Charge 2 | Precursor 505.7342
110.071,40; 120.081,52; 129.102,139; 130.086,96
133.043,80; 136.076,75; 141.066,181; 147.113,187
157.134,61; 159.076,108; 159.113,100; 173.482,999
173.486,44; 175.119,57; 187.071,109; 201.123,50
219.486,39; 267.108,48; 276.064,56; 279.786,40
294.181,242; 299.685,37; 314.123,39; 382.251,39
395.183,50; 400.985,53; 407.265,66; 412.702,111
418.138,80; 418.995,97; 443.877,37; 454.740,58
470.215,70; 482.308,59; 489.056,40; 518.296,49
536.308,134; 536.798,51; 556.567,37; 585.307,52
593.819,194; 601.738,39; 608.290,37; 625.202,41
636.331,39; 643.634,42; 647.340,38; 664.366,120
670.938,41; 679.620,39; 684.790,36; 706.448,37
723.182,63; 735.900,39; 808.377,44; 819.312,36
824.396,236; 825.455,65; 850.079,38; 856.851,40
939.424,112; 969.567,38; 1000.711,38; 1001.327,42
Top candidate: ADC[Carbamidomethyl]QEIFK
Probability correct: 99%
Monoisotopic mass: 1009.4539 Da; Error: -0.0 ppm; Backbone bonds with an ion: 7 of 7; Protein match: RNA helicase (CHLRE_17g719000v5, A8JIJ1); Position in protein: 204-211; Taxon: Chlamydomonas reinhardtii; Precursor neutral mass: 1009.454 Da
Assignments:
110.071,40 ?; 120.081,52 immonium F; 129.102,139 y1-H2O; 130.086,96 y1-NH3
133.043,80 immonium C(cam); 136.076,75 ?; 141.066,181 ?; 147.113,187 y1
157.134,61 ?; 159.076,108 a2; 159.113,100 ?; 173.482,999 ?
173.486,44 ?; 175.119,57 ?; 187.071,109 b2; 201.123,50 ?
219.486,39 ?; 267.108,48 ?; 276.064,56 ?; 279.786,40 ?
294.181,242 y2; 299.685,37 ?; 314.123,39 ?; 382.251,39 ?
395.183,50 ?; 400.985,53 ?; 407.265,66 y3; 412.702,111 y6^2
418.138,80 int. C[Carbamidomethyl]QE; 418.995,97 ?; 443.877,37 ?; 454.740,58 ?
470.215,70 y7^2; 482.308,59 ?; 489.056,40 ?; 518.296,49 y4-H2O
536.308,134 y4; 536.798,51 ?; 556.567,37 ?; 585.307,52 ?
593.819,194 ?; 601.738,39 ?; 608.290,37 ?; 625.202,41 ?
636.331,39 ?; 643.634,42 ?; 647.340,38 y5-NH3; 664.366,120 y5
670.938,41 ?; 679.620,39 ?; 684.790,36 ?; 706.448,37 ?
723.182,63 ?; 735.900,39 ?; 808.377,44 ?; 819.312,36 ?
824.396,236 y6; 825.455,65 ?; 850.079,38 ?; 856.851,40 ?
939.424,112 y7; 969.567,38 ?; 1000.711,38 ?; 1001.327,42 ?

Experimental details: Sample origin: Chlamydomonas reinhardtii. The sample: material: soluble secretome of mating gametes; extract: SDS-PAGE gel slice, tryptic digest. Proteins were digested with trypsin. Instrument = Orbitrap Fusion; fragmentation = HCD.